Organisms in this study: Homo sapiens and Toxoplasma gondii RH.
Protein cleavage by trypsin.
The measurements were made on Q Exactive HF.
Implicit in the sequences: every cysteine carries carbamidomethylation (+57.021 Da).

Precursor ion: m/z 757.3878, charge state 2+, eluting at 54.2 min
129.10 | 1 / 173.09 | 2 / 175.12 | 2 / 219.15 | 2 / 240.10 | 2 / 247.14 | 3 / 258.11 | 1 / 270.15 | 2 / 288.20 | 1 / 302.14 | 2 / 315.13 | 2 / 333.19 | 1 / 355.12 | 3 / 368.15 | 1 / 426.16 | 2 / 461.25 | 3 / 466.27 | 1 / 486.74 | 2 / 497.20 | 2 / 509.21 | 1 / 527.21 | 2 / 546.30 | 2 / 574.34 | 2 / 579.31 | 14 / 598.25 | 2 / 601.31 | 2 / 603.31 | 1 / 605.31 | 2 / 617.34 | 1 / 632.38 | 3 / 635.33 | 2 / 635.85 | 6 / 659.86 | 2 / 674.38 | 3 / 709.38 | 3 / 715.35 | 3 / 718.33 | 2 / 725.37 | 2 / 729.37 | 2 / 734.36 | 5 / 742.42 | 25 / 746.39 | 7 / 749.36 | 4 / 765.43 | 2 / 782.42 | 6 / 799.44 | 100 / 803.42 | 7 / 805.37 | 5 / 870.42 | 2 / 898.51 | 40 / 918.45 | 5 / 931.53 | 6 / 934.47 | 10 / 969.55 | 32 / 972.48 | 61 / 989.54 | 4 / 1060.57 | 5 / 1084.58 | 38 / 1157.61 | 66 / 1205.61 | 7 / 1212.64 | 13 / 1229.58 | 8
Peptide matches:
1) TAEQDAVGPALQASR, 0.99
Modifications: none; Formula: C62H104N20O24; Share of listed intensity explained: 49%; Bonds covered: 11 of 14; From protein: C3H1-type domain-containing protein (TGRH88_017860, A0A7J6KDC5); Order not shown by the fragments: T1-A2, P9-A10, A13-S14
Fragment assignments: 173.09 = b2, 175.12 = y1, 240.10 = EQ-H2O internal, 258.11 = EQ internal, 302.14 = b3, 315.13 = QDA internal, 333.19 = y3, 461.25 = y4, 574.34 = y5, 598.25 = b6-H2O, 742.42 = y7, 782.42 = y8-NH3, 799.44 = y8, 898.51 = y9, 969.55 = y10, 1084.58 = y11, 1212.64 = y12